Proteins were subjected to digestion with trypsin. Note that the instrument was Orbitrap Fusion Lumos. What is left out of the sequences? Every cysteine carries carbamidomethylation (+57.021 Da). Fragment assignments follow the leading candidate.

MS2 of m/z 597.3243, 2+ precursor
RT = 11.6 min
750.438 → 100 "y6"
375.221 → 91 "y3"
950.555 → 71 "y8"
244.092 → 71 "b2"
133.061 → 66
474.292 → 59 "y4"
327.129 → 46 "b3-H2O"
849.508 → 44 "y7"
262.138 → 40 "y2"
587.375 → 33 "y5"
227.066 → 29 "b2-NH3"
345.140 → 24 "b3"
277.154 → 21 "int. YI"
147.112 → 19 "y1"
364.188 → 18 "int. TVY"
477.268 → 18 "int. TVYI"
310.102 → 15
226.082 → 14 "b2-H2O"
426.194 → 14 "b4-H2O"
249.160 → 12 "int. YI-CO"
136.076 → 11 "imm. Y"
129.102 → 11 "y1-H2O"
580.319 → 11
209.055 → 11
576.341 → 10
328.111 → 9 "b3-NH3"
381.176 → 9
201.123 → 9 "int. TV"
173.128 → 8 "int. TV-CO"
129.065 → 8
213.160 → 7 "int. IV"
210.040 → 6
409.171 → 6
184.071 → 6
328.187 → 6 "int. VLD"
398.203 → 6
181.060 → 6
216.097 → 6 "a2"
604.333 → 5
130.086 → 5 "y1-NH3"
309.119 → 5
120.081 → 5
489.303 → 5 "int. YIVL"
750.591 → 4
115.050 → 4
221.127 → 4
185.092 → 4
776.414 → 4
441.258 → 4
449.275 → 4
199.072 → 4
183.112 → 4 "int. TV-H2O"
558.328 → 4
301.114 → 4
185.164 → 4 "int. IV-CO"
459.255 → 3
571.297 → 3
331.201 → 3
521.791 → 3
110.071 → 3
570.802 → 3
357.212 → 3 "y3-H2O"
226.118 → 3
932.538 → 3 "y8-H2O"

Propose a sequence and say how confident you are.
DQTVYIVLDK - near certain, 99%

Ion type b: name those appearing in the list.
b2 and b3.

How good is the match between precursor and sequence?
The calculated m/z is 597.3243, so the error is +0.1 ppm.

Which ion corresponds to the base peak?
The ion y6 gives the peak at m/z 750.438; it corresponds to the last 6 residues (YIVLDK), charge 1+.

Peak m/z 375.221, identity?
Identity of m/z 375.221: y3 - the last 3 residues (LDK), charge 1+.